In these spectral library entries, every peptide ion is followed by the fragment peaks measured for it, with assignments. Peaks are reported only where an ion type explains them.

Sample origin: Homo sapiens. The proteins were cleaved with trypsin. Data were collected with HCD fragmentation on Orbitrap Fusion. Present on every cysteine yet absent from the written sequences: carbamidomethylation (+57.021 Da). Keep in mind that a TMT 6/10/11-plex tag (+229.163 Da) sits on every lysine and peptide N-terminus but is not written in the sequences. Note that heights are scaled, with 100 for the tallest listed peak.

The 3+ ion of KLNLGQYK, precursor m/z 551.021
545.3483 -- 100 [precursor-NH3^3]
724.4203 -- 86 [y4]
407.7811 -- 83 [b3^2]
230.1703 -- 69 [cleaved tag]
376.2756 -- 66 [y1]
556.8627 -- 56 [b6^2]
539.3403 -- 53 [y2]
492.8339 -- 39 [b5^2]
464.3233 -- 35 [b4^2]
837.5043 -- 25 [y5]
545.0174 -- 23 [precursor-H2O^3]
667.3995 -- 22 [y3]
638.3973 -- 21 [b7^2]
350.7603 -- 18 [b2^2]
951.5483 -- 18 [y6]
294.2175 -- 18 [b1^2]
1064.6343 -- 15 [y7]
587.4274 -- 14 [b1]
814.5549 -- 13 [b3]
136.0757 -- 12 [imm Y]
P(correct): 0.99

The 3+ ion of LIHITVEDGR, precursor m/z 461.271
456.3381 -- 100 [b2]
676.3262 -- 98 [y6]
110.0712 -- 70 [imm H]
593.3973 -- 69 [b3]
232.1403 -- 50 [y2]
297.2019 -- 38 [b3^2]
343.2539 -- 32 [b1]
575.2782 -- 32 [y5]
230.1700 -- 23 [cleaved tag]
789.4105 -- 20 [y7]
476.2098 -- 19 [y4]
395.2628 -- 16 [b5-H2O^2]
565.4027 -- 14 [a3]
175.1189 -- 9 [y1]
404.2683 -- 9 [b5^2]
428.3438 -- 9 [a2]
347.1670 -- 9 [y3]
173.1285 -- 8 [int TV-CO]
315.2584 -- 8 [a1]
158.0923 -- 7 [y1-NH3]
658.3148 -- 5 [y6-H2O]
201.1234 -- 5 [int TV]
215.1389 -- 4 [int IT]
102.0550 -- 4 [imm E]
215.1142 -- 4 [y2-NH3]
455.2671 -- 4 [precursor-H2O^3]
187.1440 -- 3 [int IT-CO]
P(correct): 0.99

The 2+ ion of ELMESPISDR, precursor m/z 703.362
175.1189 -- 100 [y1]
819.4130 -- 71 [b5]
359.2127 -- 67 [b1]
230.1702 -- 60 [cleaved tag]
732.3798 -- 55 [b4]
674.3476 -- 51 [y6]
1047.5134 -- 47 [y9]
1231.6044 -- 44 [b9]
472.2967 -- 34 [b2]
934.4305 -- 33 [y8]
694.3553 -- 28 [precursor-H2O^2]
1029.5507 -- 28 [b7]
603.3381 -- 28 [b3]
801.4013 -- 24 [b5-H2O]
331.2177 -- 23 [a1]
360.1515 -- 19 [y3-NH3]
803.3884 -- 16 [y7]
587.3142 -- 16 [y5]
158.0923 -- 12 [y1-NH3]
273.1194 -- 10 [y2-NH3]
570.2892 -- 9 [y5-NH3]
1001.5566 -- 8 [a7]
444.3027 -- 7 [a2]
1116.5764 -- 6 [b8]
377.1774 -- 6 [y3]
112.0870 -- 6 [imm R-NH3]
791.4152 -- 5 [a5]
916.4698 -- 5 [b6]
1213.5886 -- 5 [b9-H2O]
P(correct): 0.99